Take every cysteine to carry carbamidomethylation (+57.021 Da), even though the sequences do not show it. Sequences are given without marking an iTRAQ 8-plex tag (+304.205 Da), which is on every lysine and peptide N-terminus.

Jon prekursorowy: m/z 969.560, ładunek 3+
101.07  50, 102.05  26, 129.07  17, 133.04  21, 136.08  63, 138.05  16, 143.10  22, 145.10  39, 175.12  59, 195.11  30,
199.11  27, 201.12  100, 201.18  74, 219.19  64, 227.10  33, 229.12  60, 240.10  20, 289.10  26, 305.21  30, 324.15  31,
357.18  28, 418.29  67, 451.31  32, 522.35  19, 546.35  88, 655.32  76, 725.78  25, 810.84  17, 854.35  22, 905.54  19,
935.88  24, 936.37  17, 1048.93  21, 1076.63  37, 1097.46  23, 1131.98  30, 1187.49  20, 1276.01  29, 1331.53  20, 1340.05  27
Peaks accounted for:
* 451.31 = y1+ +K
* 522.35 = y2+ +A
* 418.29 = b1+ +L
* 546.35 = b2+ +Q
* 101.07 = Imm-Q
* 102.05 = Imm-E
* 305.21 = intact tag
Plausible peptides: {"LQPTEEPTPTKPQESIAK": "probable, 90%"}
Molecular formula: C108[13C]21H216N31[15N]3O40
Protein: Putative ensconsin-like isoform X8 (C7M84_022776, A0A423U5T5)
Location: 458-475
Observed mass: 2905.658 Da
Residues the ladder does not order: P3-I16

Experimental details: Sample source (organism): Penaeus vannamei. Sample details: material: hepatopancreas; treatment: white spot syndrome virus infection; time: 12 h post infection. For digestion, trypsin was used. Analysis was carried out on Q Exactive HF.